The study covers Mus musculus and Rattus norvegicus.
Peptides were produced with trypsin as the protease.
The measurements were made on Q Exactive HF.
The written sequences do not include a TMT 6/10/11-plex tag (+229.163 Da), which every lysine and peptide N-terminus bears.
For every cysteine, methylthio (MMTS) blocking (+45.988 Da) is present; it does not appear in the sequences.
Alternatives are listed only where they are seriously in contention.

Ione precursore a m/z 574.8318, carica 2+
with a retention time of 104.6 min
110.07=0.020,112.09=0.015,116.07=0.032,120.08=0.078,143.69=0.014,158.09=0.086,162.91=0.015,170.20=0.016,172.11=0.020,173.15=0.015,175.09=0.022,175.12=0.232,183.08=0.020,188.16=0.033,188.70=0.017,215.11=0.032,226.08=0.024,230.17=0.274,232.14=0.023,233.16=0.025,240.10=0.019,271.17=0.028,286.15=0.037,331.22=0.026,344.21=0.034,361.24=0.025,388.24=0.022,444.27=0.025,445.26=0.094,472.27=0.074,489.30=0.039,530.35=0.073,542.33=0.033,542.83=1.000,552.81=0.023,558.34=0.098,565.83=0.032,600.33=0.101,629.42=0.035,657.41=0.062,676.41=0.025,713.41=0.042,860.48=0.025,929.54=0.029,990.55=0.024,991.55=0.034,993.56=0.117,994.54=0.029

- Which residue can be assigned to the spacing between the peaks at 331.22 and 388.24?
  Spacing 57.02 -> glycine (G), residue mass 57.02.

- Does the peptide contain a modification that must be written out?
  Yes, it is modified: oxidation on M6.

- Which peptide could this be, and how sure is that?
  #1 TGGIVM[Oxidation]LGR - very strong

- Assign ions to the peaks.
  112.09 (R-NH3 immonium) | 158.09 (y1-NH3) | 175.12 (y1) | 215.11 (y2-NH3) | 230.17 (whole tag) | 232.14 (y2) | 331.22 (b1) | 388.24 (b2) | 445.26 (b3) | 530.35 (a4) | 542.83 (prec-CH4SO^2) | 558.34 (b4) | 565.83 (prec-H2O^2) | 629.42 (a5) | 657.41 (b5)

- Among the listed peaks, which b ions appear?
  b1, b2, b3, b4 and b5.